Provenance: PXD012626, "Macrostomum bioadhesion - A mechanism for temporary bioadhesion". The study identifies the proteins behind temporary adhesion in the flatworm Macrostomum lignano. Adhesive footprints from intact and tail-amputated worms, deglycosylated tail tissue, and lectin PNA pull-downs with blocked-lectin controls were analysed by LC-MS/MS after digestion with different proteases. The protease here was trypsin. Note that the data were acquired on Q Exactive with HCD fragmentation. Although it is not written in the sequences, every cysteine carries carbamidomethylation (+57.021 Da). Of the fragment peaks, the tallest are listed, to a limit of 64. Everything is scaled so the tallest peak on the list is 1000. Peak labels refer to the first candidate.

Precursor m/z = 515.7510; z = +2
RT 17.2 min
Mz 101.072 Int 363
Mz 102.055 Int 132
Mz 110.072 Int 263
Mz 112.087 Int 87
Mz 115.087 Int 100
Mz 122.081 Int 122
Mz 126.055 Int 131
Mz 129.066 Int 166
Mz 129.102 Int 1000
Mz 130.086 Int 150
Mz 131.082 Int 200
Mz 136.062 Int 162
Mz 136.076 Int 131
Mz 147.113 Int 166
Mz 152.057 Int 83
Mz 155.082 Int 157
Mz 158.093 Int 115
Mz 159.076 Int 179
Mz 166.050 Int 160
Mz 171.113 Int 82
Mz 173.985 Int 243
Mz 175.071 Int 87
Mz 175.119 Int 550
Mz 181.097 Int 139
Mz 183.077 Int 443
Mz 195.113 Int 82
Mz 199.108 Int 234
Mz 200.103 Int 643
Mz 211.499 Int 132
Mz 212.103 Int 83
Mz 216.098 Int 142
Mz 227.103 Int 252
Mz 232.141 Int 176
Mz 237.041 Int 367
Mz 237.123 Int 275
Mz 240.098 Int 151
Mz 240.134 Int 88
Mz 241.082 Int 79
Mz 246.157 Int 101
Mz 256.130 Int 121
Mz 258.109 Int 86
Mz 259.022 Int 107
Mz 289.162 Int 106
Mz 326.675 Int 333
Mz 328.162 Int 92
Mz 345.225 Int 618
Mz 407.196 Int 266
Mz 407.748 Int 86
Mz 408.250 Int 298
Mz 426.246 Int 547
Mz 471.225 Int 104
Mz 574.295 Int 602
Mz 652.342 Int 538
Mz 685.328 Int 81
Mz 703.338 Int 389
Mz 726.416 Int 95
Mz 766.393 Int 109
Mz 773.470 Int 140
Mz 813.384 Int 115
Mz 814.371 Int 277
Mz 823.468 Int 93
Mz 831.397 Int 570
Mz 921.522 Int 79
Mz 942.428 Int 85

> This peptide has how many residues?
10 amino acid residues.

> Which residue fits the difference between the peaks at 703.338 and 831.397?
The step is 128.059; glutamine (Q) has residue mass 128.059 and matches it.

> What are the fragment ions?
| m/z | ion |
|---|---|
| 175.119 | y1 +R |
| 232.141 | y2 +G |
| 345.225 | y3 +L |
| 574.295 | y6 +GGD |
| 703.338 | y7 +E |
| 831.397 | y8 +Q |
| 200.103 | b2 +AQ |
| 328.162 | b3 +Q |
| 158.093 | y1-NH3 |
| 685.328 | y7-H2O |
| 813.384 | y8-H2O |
| 814.371 | y8-NH3 |
| 407.196 | y8-H2O(2+) |
| 942.428 | y9-NH3 |
| 471.225 | y9-H2O(2+) |
| 183.077 | b2-NH3 |
| 101.072 | Imm-Q |
| 102.055 | Imm-E |
| 112.087 | Imm-R-NH3 |

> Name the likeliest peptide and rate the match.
{"AQQEGGDLGR": "99%"}

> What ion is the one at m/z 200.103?
You are looking at b2 at m/z 200.103, which corresponds to the first 2 residues (AQ), charge 1+.